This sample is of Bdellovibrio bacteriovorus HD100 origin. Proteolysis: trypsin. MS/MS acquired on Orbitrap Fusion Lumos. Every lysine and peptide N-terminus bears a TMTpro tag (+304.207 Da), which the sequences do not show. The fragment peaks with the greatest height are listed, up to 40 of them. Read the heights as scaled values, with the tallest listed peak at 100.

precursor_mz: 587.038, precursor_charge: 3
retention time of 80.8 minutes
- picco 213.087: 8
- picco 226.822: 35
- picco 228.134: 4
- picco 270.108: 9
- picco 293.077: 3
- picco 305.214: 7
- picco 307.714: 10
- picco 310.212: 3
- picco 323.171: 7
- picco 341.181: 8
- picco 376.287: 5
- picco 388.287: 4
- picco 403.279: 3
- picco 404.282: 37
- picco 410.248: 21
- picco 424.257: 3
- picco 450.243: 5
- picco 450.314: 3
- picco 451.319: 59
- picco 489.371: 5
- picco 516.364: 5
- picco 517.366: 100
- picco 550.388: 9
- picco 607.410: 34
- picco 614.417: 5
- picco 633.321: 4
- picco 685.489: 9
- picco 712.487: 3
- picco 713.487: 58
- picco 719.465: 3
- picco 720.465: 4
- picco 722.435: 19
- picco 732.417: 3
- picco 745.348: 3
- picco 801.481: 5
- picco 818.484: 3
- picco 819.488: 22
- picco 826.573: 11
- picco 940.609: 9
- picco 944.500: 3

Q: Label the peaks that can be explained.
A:
451.319,y1 +K
550.388,y2 +V
607.410,y3 +G
722.435,y4 +D
819.488,y5 +P
410.248,y5^2
404.282,b1 +V
517.366,b2 +I
614.417,b3 +P
713.487,b4 +V
826.573,b5 +L
940.609,b6 +N
801.481,y5-H2O
376.287,a1
489.371,a2
685.489,a4
213.087,int PD
228.134,int LN
270.108,int PDG
310.212,int IPV
424.257,int PVLN
305.214,whole tag

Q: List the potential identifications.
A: VIPVLNPDGVK
Reliability: near certain, 99%
Other candidates: none

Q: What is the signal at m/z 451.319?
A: m/z: 451.319 | Ion: y1 | Description: the last residue (K), charge 1+

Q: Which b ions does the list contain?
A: b1, b2, b3, b4, b5 and b6.